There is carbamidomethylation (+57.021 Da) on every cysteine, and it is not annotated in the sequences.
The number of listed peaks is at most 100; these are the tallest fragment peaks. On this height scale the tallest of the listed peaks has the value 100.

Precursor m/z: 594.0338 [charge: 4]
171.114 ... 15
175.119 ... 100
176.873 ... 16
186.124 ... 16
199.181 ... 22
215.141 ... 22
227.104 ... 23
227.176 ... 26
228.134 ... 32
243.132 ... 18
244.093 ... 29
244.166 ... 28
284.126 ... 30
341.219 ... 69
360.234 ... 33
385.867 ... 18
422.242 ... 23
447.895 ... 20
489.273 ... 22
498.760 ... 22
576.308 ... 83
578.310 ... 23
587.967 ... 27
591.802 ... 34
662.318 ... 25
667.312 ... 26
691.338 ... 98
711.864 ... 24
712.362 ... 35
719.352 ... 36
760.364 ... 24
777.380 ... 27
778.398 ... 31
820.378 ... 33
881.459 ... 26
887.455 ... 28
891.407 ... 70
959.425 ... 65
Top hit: IRDKPEEQWWNAEDSEGKR (90%)
Molecular formula: C102H153N31O35
Theoretical neutral mass: 2372.1145 Da
Precursor error: -3.6 ppm
Protein: Adapter molecule crk (Crk, Q64010)
Residues: 161-179
Order not fixed by the main ion series: I1-Q8, W10-N11, G17-K18
Peak labels: 175.119 (y1); 186.124 (GK internal); 227.104 (PE internal); 360.234 (y3); 489.273 (y4); 498.760 (b8^2); 576.308 (y5); 591.802 (b9^2); 691.338 (y6); 777.380 (b12^2); 820.378 (y7); 891.407 (y8)

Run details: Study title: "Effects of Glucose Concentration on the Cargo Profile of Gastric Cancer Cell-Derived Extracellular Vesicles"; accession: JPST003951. Species: Mus musculus. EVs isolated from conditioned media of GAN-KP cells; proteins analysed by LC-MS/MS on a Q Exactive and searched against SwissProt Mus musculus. Recorded for this sample: strain: GAN-KP gastric cancer cells; material: extracellular vesicles from conditioned medium. The enzyme used for digestion was trypsin. MS used: Q Exactive.